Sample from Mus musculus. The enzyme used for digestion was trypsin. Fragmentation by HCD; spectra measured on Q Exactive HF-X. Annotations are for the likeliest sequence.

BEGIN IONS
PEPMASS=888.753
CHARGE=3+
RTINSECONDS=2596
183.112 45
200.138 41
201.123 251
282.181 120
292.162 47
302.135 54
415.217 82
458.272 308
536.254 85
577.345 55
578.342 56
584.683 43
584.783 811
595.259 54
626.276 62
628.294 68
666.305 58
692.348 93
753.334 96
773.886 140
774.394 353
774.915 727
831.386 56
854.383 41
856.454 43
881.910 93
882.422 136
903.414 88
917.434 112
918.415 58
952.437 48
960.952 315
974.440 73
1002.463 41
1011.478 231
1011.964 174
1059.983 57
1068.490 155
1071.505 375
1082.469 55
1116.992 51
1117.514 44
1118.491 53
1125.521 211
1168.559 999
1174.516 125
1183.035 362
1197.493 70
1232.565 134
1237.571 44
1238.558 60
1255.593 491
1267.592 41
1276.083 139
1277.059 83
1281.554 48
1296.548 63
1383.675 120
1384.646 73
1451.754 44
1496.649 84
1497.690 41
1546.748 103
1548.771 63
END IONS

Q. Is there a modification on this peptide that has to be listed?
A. Negative.

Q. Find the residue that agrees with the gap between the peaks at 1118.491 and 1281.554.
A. It works out to 163.063, which fits tyrosine (Y) (residue mass 163.063).

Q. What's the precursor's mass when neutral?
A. (m/z − 1.00728) × 3 = 2663.237 Da.

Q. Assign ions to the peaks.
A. 1168.56 [y11], 584.78 [y11^2], 1255.59 [y12], 1071.51 [y10], 1183.04 [y22^2], 960.95 [y18^2], 458.27 [y4], 201.12 [b2], 1011.48 [y19^2], 1125.52 [y21^2], 1068.49 [y20^2], 773.89 [y14^2], 1276.08 [y24^2], 1232.57 [y23^2], 1174.52 [y22-NH3^2], 1383.68 [y13], 282.18 [b3-H2O], 917.43 [y17^2], 1546.75 [y14], 692.35 [y13^2], 881.91 [y16^2], 903.41 [y8], 536.25 [y10^2], 415.22 [b4], 974.44 [y9], 628.29 [y12^2], 626.28 [b6-NH3], 1238.56 [y12-NH3], 1059.98 [y20-NH3^2], 831.39 [b8], 302.14 [internal SVD], 1118.49 [b11], 1116.99 [y21-NH3^2], 952.44 [y18-NH3^2], 1281.55 [b12], 183.11 [b2-H2O], 1237.57 [y12-H2O], 1002.46 [y19-H2O^2]

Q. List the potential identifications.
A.
- LSVDNNTSATDYKSPPAENSDSPVR: 0.99